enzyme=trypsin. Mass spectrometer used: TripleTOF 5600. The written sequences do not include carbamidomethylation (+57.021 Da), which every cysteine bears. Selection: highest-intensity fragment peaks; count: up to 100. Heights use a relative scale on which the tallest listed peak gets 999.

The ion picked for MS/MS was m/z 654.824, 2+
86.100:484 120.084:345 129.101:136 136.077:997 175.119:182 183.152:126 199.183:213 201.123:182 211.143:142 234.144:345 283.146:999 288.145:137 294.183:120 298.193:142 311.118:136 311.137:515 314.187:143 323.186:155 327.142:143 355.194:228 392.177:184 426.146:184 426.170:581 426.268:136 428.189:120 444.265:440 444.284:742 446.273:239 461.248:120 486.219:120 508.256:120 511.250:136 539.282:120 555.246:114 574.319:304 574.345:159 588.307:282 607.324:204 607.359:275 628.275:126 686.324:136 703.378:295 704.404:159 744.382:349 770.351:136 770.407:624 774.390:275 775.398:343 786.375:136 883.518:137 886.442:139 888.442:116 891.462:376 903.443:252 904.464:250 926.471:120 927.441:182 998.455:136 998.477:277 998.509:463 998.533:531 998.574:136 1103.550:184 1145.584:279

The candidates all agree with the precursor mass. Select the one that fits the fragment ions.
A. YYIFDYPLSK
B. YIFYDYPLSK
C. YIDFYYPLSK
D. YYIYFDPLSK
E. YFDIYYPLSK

E.

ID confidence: near certain, 99%
Fragment ions:
120.084: imm(F)
129.101: y1-H2O
136.077: imm(Y)
234.144: y2
283.146: a2
311.137: b2
392.177: DIY internal
426.170: b3
426.268: y4-H2O
444.284: y4
555.246: DIYY internal
770.407: y6
998.509: y8
1145.584: y9